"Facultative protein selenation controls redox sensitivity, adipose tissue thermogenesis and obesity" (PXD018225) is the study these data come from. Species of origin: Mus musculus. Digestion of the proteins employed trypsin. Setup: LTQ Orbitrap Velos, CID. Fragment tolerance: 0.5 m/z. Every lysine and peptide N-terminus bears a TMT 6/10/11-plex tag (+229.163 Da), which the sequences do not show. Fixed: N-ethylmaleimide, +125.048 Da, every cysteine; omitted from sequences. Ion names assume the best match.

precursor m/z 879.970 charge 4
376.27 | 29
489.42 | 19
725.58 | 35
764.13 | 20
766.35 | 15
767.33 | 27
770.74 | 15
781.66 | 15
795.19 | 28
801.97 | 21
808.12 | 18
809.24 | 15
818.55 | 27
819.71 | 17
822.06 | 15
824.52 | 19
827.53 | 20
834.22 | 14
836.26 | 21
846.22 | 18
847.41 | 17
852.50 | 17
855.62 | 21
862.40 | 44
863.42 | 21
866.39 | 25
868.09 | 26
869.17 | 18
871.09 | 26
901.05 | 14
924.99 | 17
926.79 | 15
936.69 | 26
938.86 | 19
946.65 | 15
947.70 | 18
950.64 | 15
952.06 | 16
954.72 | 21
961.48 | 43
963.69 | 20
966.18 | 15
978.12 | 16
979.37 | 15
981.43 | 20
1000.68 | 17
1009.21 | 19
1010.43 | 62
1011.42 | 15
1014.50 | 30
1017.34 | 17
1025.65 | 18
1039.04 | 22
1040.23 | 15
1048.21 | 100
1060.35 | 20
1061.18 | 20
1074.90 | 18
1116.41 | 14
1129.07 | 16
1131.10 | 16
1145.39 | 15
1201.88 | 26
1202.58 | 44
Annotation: y1 (376.27), y2 (489.42), y13^2+ (1000.68), b18^2+ (1202.58)
Top candidate: EITENLMATGDLDQDGKISFDEFIK
Estimated confidence: medium
Precursor neutral mass: 3515.851 Da